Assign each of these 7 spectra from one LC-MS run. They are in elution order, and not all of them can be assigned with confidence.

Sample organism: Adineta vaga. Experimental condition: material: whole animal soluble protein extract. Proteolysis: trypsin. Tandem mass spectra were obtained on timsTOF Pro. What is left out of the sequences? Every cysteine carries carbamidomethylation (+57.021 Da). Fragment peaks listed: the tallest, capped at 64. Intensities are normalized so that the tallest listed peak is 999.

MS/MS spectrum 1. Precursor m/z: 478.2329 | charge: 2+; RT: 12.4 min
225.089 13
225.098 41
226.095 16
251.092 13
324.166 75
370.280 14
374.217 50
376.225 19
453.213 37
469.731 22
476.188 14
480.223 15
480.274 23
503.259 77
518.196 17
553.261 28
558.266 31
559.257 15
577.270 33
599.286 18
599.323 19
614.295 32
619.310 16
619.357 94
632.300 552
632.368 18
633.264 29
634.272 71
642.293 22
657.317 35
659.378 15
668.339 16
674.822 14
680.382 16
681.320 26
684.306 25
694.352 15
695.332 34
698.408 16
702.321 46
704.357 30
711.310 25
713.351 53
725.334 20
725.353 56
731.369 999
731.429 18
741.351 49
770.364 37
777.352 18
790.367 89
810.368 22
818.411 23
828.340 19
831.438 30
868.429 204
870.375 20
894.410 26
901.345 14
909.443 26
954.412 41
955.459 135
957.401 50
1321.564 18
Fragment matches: none made
Candidates, best first: unknown

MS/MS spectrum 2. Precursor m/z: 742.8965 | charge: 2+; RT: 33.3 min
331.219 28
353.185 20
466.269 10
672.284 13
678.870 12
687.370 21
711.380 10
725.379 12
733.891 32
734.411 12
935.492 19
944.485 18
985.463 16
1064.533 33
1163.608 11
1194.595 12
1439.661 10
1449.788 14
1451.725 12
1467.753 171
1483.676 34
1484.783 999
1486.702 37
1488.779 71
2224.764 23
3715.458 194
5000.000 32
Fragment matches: 331.22 -> y2; 678.87 -> y11(2+); 985.46 -> y8-NH3; 353.19 -> b3-NH3; 466.27 -> b4-NH3; 733.89 -> prec-H2O(2+); 1484.78 -> prec
Candidates, best first:
1. QLQIAQDELDRR | about even, 60%
2. another sequence or form | about even, 40%

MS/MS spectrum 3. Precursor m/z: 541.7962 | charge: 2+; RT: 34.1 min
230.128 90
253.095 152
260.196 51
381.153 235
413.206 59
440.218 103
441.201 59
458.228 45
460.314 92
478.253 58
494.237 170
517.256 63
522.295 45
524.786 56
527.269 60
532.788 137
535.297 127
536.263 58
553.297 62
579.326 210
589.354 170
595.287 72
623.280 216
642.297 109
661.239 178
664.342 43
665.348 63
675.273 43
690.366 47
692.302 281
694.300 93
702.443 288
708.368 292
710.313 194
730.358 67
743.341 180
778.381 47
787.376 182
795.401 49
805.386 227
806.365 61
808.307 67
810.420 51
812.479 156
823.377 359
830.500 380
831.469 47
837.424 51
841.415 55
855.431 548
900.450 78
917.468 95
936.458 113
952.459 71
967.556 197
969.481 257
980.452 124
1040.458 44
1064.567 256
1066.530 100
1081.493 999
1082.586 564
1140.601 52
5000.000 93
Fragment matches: 260.20 -> y2; 460.31 -> y4; 589.35 -> y5; 702.44 -> y6; 830.50 -> y7; 967.56 -> y8; 253.10 -> b2; 381.15 -> b3; 494.24 -> b4; 623.28 -> b5; 710.31 -> b6; 812.48 -> y7-H2O; 692.30 -> b6-H2O; 805.39 -> b7-H2O; 806.37 -> b7-NH3; 595.29 -> a5; 532.79 -> prec-H2O(2+); 1082.59 -> prec; 458.23 -> int. QLES
Candidates, best first:
1. DHQLESLLK | more likely than not, 70%
2. another sequence or form | less likely, 30%

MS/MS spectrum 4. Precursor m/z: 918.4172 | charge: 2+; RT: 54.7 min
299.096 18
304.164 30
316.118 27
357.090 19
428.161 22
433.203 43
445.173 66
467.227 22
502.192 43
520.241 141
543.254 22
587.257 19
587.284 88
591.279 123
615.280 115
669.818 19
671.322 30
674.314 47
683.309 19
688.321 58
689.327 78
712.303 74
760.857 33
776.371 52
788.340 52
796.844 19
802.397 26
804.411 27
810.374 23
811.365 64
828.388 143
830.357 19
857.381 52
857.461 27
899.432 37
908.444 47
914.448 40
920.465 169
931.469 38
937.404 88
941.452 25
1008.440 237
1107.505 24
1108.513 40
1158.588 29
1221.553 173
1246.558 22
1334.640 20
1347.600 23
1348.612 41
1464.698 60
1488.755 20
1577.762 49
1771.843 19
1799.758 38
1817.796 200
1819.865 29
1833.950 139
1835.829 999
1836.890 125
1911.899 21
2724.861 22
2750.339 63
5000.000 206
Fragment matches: 304.16 -> y2; 1107.51 -> y10; 1221.55 -> y11; 1334.64 -> y12; 760.86 -> y14(2+); 445.17 -> b3; 502.19 -> b4; 615.28 -> b5; 712.30 -> b6-NH3; 587.28 -> a5; 1835.83 -> prec
Candidates, best first:
1. WEEGLNIACSVASDER | highly likely, 90%
Formula: C76H118N22O29S
Calculated mass: 1834.8156 Da
Precursor mass error: +2.3 ppm
Intensity explained: 35%
Bond coverage: 6 of 15
Residues whose order the peaks leave open: W1-E2, I7-D14, E15-R16

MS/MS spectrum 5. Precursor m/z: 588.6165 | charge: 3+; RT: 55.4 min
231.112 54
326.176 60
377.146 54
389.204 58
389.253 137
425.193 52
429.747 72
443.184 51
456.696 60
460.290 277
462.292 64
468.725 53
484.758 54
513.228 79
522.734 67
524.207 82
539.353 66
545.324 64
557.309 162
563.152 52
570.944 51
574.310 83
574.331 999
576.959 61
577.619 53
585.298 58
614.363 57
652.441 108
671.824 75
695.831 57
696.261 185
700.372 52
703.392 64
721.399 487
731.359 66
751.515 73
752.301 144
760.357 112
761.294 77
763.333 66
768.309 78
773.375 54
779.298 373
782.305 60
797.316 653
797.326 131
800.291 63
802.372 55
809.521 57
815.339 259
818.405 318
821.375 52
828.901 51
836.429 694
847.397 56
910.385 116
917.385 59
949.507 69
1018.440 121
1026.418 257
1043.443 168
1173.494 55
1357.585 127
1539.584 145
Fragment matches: 389.25 -> y3; 460.29 -> y4; 574.33 -> y5; 721.40 -> y6; 836.43 -> y7; 949.51 -> y8; 818.41 -> y14(2+); 815.34 -> b7; 1043.44 -> b9; 557.31 -> y5-NH3; 703.39 -> y6-H2O; 671.82 -> y12-NH3(2+); 696.26 -> b6-H2O; 797.33 -> b7-H2O; 1026.42 -> b9-NH3; 513.23 -> b9-H2O(2+); 1173.49 -> b10-NH3; 1357.59 -> b12-H2O; 377.15 -> int. DFN
Candidates, best first:
1. QFEHDGTIDFNALTR | almost certain, 99%
Formula: C77H114N22O26
Calculated mass: 1762.8275 Da
Precursor mass error: +0.1 ppm
Intensity explained: 53%
Bond coverage: 7 of 14
Residues whose order the peaks leave open: F2-T7, L13-R15

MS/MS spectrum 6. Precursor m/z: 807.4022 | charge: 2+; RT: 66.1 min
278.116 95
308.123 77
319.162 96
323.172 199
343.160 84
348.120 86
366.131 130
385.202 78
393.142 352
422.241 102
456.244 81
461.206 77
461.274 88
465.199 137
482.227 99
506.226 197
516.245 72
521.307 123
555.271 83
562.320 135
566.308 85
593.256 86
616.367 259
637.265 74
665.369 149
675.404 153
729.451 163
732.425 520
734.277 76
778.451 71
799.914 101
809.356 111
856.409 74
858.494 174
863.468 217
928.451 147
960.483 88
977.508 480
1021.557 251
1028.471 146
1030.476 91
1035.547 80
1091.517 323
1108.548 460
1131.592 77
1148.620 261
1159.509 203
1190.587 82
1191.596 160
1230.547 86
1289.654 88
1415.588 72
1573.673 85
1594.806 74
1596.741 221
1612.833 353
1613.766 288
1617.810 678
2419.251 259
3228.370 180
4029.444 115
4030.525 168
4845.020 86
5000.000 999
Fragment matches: 616.37 -> y6; 729.45 -> y7; 858.49 -> y8; 1021.56 -> y9; 366.13 -> b3; 465.20 -> b4; 593.26 -> b5; 566.31 -> y10-H2O(2+); 348.12 -> b3-H2O
Candidates, best first:
1. DSYVQYELPASLTK | highly likely, 90%
Formula: C73H112N16O25
Calculated mass: 1612.7985 Da
Precursor mass error: -5.3 ppm
Intensity explained: 12%
Bond coverage: 6 of 13
Residues whose order the peaks leave open: D1-Y3, P9-K14

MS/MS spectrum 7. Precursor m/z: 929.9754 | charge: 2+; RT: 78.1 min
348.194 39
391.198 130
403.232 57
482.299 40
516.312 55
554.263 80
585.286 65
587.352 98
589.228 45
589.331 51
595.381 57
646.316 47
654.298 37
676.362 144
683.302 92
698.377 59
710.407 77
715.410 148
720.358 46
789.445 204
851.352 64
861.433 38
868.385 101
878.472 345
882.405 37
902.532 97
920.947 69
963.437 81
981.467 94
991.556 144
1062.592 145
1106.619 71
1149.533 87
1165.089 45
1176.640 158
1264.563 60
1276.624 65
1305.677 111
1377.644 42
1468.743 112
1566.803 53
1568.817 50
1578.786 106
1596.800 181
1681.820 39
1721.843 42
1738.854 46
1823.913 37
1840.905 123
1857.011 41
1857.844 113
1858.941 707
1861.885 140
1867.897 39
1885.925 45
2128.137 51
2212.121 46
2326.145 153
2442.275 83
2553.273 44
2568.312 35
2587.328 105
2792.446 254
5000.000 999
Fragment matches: 403.23 -> y3; 516.31 -> y4; 587.35 -> y5; 715.41 -> y6; 878.47 -> y7; 391.20 -> b3; 554.26 -> b4; 683.30 -> b5; 698.38 -> y6-NH3; 861.43 -> y7-NH3; 720.36 -> b12-NH3(2+)
Candidates, best first:
1. YVQYEKAVYQALIDR | highly likely, 90%
Formula: C86H131N21O25
Calculated mass: 1857.9625 Da
Precursor mass error: -14.1 ppm
Intensity explained: 16%
Bond coverage: 8 of 14
Residues whose order the peaks leave open: Y1-Q3, K6-V8, I13-R15